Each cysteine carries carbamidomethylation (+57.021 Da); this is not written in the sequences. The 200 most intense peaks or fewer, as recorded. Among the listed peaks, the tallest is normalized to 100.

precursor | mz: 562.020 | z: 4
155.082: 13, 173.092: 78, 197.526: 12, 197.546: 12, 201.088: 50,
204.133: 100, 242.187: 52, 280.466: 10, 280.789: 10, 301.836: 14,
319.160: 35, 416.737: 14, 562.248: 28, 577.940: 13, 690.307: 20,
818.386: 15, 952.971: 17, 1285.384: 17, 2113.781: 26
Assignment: LKAETSEDHSLTDKQNEDGK [90%]
Mods: none
Species: Sordaria macrospora
Observed mass: 2244.051 Da
Identified fragments: 173.092: AE-CO internal, 201.088: AE internal, 204.133: y2, 242.187: b2, 319.160: y3, 690.307: y6, 818.386: y7

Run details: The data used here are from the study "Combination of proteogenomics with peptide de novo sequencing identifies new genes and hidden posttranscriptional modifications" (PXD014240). The biological source of the sample is Sordaria macrospora. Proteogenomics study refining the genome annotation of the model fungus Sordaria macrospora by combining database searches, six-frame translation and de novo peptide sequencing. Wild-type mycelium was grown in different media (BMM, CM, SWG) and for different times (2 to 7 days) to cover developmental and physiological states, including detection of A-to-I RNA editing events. Sample details: strain: R19027 (wild type); genotype: wild type; genome: PRJNA391581; material: mycelium; time: 7 days; medium: BMM liquid medium; method: trypsin digestion, pH 8. enzyme=trypsin.